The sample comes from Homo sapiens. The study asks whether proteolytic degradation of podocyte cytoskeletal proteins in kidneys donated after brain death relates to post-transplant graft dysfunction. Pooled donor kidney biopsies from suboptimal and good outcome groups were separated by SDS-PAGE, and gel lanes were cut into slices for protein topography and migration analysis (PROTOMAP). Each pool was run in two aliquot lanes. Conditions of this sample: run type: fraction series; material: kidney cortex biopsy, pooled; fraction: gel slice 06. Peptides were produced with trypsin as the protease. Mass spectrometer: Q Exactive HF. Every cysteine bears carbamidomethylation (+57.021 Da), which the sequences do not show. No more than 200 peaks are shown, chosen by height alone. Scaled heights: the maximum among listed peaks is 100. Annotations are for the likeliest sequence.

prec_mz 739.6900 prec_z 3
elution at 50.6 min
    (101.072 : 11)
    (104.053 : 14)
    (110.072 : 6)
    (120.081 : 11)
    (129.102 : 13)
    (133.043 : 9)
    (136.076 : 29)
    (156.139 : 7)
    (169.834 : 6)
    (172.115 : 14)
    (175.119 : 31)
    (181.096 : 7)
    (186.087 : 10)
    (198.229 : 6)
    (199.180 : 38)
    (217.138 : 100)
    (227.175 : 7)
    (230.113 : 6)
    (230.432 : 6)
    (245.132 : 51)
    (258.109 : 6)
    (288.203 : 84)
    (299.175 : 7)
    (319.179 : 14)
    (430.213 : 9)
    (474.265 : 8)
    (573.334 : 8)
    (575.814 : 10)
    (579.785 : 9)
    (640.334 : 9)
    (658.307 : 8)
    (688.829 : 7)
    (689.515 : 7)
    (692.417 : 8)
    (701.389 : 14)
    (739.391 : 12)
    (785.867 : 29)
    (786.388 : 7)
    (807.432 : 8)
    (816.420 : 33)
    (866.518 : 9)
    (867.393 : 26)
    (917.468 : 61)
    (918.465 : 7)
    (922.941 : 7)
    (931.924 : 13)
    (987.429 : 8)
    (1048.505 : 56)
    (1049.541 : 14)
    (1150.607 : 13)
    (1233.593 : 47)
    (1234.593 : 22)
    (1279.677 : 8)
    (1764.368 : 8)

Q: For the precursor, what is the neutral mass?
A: 2216.048 Da. Working: subtract the proton mass 1.00728 from the m/z, then multiply by 3.

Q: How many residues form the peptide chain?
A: It has 19 residues.

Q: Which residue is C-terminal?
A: R, arginine.

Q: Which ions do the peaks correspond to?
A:
y1	175.119
y6	692.417
y7	807.432
y11	1150.607
y11(2+)	575.814
y12	1279.677
y12(2+)	640.334
y14(2+)	785.867
y15(2+)	867.393
y16(2+)	931.924
b2	227.175
y17-NH3(2+)	987.429
a2	199.180
Q immonium	101.072
M immonium	104.053
F immonium	120.081
C(cam) immonium	133.043
Y immonium	136.076

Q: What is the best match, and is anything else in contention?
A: LLQEYCMETGGKDGTFLVR - highly likely
Probable co-eluting peptide: MLGQMTDQVADLR [z=2] - b2 245.132, y2 288.203, b4 430.213, y4 474.265, y5 573.334, y6 701.389, y7 816.420, y8 917.468, y9 1048.505, y11 1233.593